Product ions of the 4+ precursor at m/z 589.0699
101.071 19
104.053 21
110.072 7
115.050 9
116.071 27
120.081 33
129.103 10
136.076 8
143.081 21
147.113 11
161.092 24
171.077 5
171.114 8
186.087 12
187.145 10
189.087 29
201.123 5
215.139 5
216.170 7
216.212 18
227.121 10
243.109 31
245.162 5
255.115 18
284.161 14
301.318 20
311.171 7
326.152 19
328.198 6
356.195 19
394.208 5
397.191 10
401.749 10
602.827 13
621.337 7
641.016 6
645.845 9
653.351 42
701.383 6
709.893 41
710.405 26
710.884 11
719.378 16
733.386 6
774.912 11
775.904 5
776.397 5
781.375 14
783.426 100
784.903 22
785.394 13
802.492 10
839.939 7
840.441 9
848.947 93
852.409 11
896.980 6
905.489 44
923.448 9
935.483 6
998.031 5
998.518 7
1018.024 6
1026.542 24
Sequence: STIGGQIMFLTGMVDRRTLEK - highly likely, 90%
PTMs: none; Chemical formula: C101H173N29O31S2; Monoisotopic mass: 2352.2294 Da; Organism: Mus musculus; Observed mass: 2352.250 Da
Fragment assignments:
101.071  imm(Q)
104.053  imm(M)
115.050  internal GG
120.081  imm(F)
129.103  y1-H2O
147.113  y1
161.092  a2
171.077  b2-H2O
171.114  internal IG
186.087  internal GQ
187.145  internal TI-CO
189.087  b2
215.139  internal TI
243.109  internal GGQ
284.161  b3-H2O
356.195  internal IGGQ
401.749  y6 2+
602.827  y10 2+
653.351  y11 2+
701.383  y12-NH3 2+
709.893  y12 2+
774.912  y13-NH3 2+
783.426  y13 2+
802.492  y6
839.939  y14-H2O 2+
840.441  y14-NH3 2+
848.947  y14 2+
896.980  y15-NH3 2+
905.489  y15 2+
998.031  y17 2+
1018.024  y18-NH3 2+
1026.542  y18 2+

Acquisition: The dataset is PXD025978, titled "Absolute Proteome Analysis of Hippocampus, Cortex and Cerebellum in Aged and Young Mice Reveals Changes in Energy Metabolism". Derived from Mus musculus. Experimental condition: strain: C57BL/10J; extract: SDS lysate, MED FASP LysC and trypsin digest. Enzymatic digestion was performed using trypsin. MS/MS on Q Exactive HF, fragmentation by HCD.